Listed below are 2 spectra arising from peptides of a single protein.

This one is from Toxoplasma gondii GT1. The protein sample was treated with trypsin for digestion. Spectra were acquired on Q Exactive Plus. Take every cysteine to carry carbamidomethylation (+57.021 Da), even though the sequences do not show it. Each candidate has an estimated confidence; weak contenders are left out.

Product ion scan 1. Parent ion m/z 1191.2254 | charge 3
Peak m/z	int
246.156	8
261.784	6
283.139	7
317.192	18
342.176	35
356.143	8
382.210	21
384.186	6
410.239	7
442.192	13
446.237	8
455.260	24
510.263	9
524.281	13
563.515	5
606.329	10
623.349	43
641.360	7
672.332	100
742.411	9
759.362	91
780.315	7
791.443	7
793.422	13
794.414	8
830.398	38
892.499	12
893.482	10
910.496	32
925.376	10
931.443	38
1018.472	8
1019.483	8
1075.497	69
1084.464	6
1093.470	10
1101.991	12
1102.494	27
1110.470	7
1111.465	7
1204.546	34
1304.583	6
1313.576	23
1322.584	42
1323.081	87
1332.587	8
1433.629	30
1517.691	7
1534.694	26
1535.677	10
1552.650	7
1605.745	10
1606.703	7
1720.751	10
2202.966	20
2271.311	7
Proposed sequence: NVQLSVTSVPTDQPEEQNATTQEGSTASPEEAAR
ID confidence: firm
Peak annotations:
246.156: y2
317.192: y3
342.176: b3
356.143: int PEE
442.192: int PTDQ
446.237: y4
455.260: b4
524.281: b5-H2O
623.349: b6-H2O
641.360: b6
672.332: y6
742.411: b7
759.362: y7
830.398: y8
910.496: b9-H2O
931.443: y9
1018.472: y10
1019.483: y10 M+1
1075.497: y11
1093.470: y21-NH3++
1101.991: y21++
1102.494: y21++ M+1
1204.546: y12
1313.576: y25-H2O++
1322.584: y25++
1323.081: y25++ M+1
1332.587: y13
1433.629: y14
1534.694: y15
1605.745: y16
2202.966: y21

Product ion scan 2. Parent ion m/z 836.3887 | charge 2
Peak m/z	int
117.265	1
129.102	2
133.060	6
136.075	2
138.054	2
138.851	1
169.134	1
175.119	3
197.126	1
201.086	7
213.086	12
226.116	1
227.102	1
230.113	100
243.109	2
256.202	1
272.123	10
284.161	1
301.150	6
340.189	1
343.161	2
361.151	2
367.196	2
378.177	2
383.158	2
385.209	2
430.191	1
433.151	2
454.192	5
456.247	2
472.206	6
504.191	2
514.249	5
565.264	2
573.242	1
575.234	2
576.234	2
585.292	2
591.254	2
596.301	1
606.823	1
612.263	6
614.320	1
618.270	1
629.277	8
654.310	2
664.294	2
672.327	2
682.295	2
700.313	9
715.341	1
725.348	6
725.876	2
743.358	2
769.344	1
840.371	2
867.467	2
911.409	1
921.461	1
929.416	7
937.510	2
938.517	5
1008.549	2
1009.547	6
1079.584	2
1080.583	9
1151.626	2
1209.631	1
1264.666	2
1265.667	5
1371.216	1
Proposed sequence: EAAEAIGTPVSTEDAPN
ID confidence: firm
Peak annotations:
133.060: y1
169.134: int PV-CO
197.126: int PV
201.086: b2
213.086: y2-NH3
230.113: y2
272.123: b3
284.161: int PVS
301.150: y3
343.161: int AAEA
383.158: b4-H2O
385.209: int AEAI
454.192: b5-H2O
472.206: b5
514.249: int PVSTE
585.292: b6
629.277: int PVSTED
725.348: b8-H2O
743.358: b8
911.409: y9-H2O
921.461: b10-H2O
929.416: y9
Likely co-fragmented peptide: YGGGAGGAAAASSLFEKR/2 at m/z 835.42, with y1 175.119, b8 591.254, y8 937.510, y9 1008.549, y10 1079.584, y13 1264.666

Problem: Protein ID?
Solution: Rhoptry protein ROP10 (TGGT1_315490, S7VV52).

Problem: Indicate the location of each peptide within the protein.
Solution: NVQLSVTSVPTDQPEEQNATTQEGSTASPEEAAR (536-569), EAAEAIGTPVSTEDAPN (570-586).

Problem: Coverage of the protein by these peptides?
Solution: Coverage: 51 of 586 residues, 9%.